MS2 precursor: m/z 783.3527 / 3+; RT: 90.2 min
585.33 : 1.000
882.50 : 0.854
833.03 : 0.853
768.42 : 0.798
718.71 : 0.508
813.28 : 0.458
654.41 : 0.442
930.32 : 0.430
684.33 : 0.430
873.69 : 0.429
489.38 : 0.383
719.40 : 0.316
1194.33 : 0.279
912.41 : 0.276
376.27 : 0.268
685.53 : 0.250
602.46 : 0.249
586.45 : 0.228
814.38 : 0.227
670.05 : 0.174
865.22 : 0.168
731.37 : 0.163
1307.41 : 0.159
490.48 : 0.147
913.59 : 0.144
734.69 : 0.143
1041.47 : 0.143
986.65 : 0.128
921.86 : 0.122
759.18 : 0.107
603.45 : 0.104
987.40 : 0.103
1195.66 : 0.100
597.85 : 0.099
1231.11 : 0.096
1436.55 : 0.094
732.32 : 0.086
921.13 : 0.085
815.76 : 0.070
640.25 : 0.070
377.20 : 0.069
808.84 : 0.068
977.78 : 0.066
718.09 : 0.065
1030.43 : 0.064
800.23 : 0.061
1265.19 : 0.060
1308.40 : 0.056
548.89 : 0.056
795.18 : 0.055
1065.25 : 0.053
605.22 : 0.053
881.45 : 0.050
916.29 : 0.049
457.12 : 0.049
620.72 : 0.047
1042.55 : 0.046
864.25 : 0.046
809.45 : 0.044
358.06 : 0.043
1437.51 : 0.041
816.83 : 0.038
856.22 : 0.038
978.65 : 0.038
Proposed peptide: [+229.1629]-AVDSS[+79.9663]S[+79.9663]EEIEVEVPVVDR (confidence 0.45); alternatively [+229.1629]-AVDS[+79.9663]S[+79.9663]SEEIEVEVPVVDR (confidence 0.35); alternatively [+229.1629]-AVDS[+79.9663]SS[+79.9663]EEIEVEVPVVDR (confidence 0.10)
The doubt is over which residue is modified.
Protein match: Soluble lamin-associated protein of 75 kDa (FAM169A, Q9Y6X4)
What each peak is, taking the likeliest candidate: y5 585.33, y6 684.33, y7 813.28, y8 912.41, y9 1041.47, y14++ 873.69, b7 1065.25, b8 1194.33, b8++ 597.85, b9 1307.41, b9++ 654.41, b10 1436.55, b10++ 718.71, b11++ 768.42, b12++ 833.03, b13++ 882.50, b16++ 1030.43, b9-H3PO4++ 605.22, b10-H3PO4++ 670.05, b11-H2O++ 759.18, b14-H2O++ 921.86, y5 iso1 586.45, y7 iso1 814.38, y8 iso1 913.59, y9 iso1 1042.55, b9 iso1 1308.40

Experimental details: The sample analysed here came from Homo sapiens. The sample: strain: HEK293T; material: cells; extract: phosphopeptide enrichment (Fe-NTA); fraction: 2. The peptides come from proteins digested with trypsin. Spectra were acquired by CID fragmentation; the instrument was Orbitrap Fusion Lumos. Low-resolution MS/MS; allow 0.5 m/z on fragment masses.